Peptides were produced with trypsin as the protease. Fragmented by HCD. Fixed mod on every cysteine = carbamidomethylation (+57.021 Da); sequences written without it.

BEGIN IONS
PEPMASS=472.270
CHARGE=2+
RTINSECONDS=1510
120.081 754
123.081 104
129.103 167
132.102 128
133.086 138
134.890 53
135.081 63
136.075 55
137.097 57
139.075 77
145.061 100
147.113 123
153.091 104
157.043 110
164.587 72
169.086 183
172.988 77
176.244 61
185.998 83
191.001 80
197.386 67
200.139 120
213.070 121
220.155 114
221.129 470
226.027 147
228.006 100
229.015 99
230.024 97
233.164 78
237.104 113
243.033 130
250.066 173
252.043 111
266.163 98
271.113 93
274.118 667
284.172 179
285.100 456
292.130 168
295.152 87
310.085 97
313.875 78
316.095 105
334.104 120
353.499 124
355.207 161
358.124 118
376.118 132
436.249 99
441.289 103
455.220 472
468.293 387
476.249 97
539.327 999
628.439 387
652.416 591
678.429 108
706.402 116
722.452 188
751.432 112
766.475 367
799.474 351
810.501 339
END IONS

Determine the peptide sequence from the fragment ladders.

The precursor ion at m/z 472.270 carries charge 2+, so its neutral mass is 942.525 Da.

y ladder as read from the C-terminus, with water plus a proton (19.018) as the base:
y1 147.113: +128.095 = K
y2 284.172: +137.059 = H
y3 355.207: +71.035 = A
y4 468.293: +113.086 = L/I
y5 539.327: +71.034 = A
y6 652.416: +113.089 = L/I
y7 799.474: +147.058 = F
From the end of the y ladder to the whole peptide (MH+): 144.06 = a gap consistent with G + S

From the N-terminus, the b series, with one proton (1.007) as its origin:
b(n) 145.061: +144.054 = a gap consistent with G + S
b(n) 292.130: +147.069 = F
b(n) 476.249: +184.119 = a gap consistent with A + L/I

So far the sequence reads [144.054 Da]FLALAHK, with masses in place of the unread parts. Read L as L or I.

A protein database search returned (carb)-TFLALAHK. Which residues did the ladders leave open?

(carb)-T accounts for the 144.054 gap (calc. 144.053).
Total: 942.529 Da calculated, 942.525 Da from the precursor.

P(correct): 99%
Peak identities: {"120.081": "immonium F", "129.103": "y1-H2O", "145.061": "b1", "147.113": "y1", "266.163": "y2-H2O", "274.118": "b2-H2O", "284.172": "y2", "292.130": "b2", "355.207": "y3", "468.293": "y4", "476.249": "b4", "539.327": "y5", "652.416": "y6", "799.474": "y7"}